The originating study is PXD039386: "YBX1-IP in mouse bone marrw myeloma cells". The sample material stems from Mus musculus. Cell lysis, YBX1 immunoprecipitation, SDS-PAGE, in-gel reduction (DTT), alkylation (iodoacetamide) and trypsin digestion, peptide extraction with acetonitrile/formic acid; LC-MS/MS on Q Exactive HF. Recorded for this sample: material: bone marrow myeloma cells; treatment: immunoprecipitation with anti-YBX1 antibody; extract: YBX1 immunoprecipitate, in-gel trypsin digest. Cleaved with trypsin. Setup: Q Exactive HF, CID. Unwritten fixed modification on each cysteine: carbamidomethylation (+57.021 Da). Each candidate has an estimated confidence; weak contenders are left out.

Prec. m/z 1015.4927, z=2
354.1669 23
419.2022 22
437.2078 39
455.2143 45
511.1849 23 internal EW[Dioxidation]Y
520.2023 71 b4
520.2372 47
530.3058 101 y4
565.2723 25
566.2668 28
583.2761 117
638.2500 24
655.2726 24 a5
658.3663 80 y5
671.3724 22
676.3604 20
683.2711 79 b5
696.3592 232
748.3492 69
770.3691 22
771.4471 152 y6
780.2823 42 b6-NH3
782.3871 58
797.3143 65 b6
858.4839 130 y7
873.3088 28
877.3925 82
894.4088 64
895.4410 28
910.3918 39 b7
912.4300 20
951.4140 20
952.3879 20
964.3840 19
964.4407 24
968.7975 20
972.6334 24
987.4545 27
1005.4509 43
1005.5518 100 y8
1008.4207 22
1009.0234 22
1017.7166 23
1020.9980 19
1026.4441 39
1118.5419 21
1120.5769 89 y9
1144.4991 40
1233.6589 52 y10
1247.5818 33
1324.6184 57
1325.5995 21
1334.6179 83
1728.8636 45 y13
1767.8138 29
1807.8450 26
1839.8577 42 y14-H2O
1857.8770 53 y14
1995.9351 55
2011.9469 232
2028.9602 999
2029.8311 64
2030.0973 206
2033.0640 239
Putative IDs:
* TAEW[Dioxidation]YNIDFSLQNQLR: 90%
PTMs: dioxidation on W4
Formula: C90H132N24O30
Monoisotopic mass: 2028.9541 Da
Explained intensity: 26%
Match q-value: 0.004
Taxon: Mus musculus
Observed mass: 2028.971 Da
Residues the ladder does not order: T1-A2, N13-R16